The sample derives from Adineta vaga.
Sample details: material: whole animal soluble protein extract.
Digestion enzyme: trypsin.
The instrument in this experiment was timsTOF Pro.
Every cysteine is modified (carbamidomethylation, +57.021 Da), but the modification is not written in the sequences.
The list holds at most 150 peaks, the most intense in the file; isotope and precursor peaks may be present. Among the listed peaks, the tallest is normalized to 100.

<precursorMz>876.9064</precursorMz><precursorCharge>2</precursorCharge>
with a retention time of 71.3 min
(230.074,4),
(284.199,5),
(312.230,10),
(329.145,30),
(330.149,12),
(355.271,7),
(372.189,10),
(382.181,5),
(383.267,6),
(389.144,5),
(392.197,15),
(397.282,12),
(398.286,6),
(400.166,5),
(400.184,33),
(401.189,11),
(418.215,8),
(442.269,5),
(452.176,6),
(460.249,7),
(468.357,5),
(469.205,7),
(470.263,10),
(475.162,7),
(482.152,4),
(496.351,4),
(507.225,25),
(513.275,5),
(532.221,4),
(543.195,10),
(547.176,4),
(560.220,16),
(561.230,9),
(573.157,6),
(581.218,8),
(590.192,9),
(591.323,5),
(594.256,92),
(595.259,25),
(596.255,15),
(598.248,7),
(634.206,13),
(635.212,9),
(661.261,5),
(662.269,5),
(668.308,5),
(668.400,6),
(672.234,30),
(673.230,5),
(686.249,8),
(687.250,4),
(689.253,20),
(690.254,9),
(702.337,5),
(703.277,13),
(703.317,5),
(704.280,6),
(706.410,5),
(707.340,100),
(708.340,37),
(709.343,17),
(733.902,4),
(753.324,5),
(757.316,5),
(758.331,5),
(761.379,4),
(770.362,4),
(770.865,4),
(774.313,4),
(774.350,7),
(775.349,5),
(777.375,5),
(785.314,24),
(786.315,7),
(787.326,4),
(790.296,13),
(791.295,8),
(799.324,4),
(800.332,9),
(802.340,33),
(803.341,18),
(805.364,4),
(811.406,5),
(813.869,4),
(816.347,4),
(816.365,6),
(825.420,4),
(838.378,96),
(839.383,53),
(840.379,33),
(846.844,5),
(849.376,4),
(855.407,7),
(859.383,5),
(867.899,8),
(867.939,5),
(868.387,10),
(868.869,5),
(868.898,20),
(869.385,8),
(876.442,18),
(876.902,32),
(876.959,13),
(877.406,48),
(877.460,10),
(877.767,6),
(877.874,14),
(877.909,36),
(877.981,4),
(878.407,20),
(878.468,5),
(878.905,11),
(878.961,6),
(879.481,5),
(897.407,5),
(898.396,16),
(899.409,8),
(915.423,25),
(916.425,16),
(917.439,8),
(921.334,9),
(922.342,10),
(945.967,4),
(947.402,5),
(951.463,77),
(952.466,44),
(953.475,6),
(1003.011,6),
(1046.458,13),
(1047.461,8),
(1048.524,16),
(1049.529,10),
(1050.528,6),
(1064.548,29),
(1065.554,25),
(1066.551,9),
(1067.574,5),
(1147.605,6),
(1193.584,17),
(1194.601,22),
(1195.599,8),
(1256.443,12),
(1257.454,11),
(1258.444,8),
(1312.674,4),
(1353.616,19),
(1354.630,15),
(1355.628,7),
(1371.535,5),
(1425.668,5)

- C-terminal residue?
  K, lysine.

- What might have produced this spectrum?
  VDNACELLMLSDNMK (0.99)

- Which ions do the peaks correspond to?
  392.197 [y3] | 507.225 [y4] | 594.256 [y5] | 707.340 [y6] | 838.378 [y7] | 951.463 [y8] | 1064.548 [y9] | 1193.584 [y10] | 1353.616 [y11] | 329.145 [b3] | 400.184 [b4] | 560.220 [b5] | 689.253 [b6] | 802.340 [b7] | 915.423 [b8] | 1046.458 [b9] | 668.308 [y11-H2O^2+] | 543.195 [b5-NH3] | 672.234 [b6-NH3] | 785.314 [b7-NH3] | 897.407 [b8-H2O] | 898.396 [b8-NH3] | 372.189 [a4] | 532.221 [a5] | 661.261 [a6] | 774.350 [a7] | 867.899 [precursor-H2O^2+] | 868.387 [precursor-NH3^2+] | 876.902 [precursor^2+] | 475.162 [int NACE] | 330.149 [b3 isotope] | 401.189 [b4 isotope] | 595.259 [y5 isotope] | 690.254 [b6 isotope] | 708.340 [y6 isotope] | 709.343 [y6 2nd isotope] | 775.349 [a7 isotope] | 786.315 [b7-NH3 isotope] | 803.341 [b7 isotope] | 839.383 [y7 isotope] | 840.379 [y7 2nd isotope] | 877.406 [precursor^2+ isotope] | 916.425 [b8 isotope] | 952.466 [y8 isotope] | 953.475 [y8 2nd isotope] | 1047.461 [b9 isotope] | 1065.554 [y9 isotope] | 1066.551 [y9 2nd isotope] | 1354.630 [y11 isotope] | 1355.628 [y11 2nd isotope]

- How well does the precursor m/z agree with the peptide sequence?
  The theoretical m/z is 876.9019, which gives an error of +5.1 ppm.

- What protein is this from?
  Uncharacterized protein (XAT740_LOCUS53396, A0A816DUB4, Adineta ricciae), residues 699 to 713; number of other genes with the same peptide: 5.

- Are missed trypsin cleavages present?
  None.

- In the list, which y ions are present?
  y3, y4, y5, y6, y7, y8, y9, y10 and y11.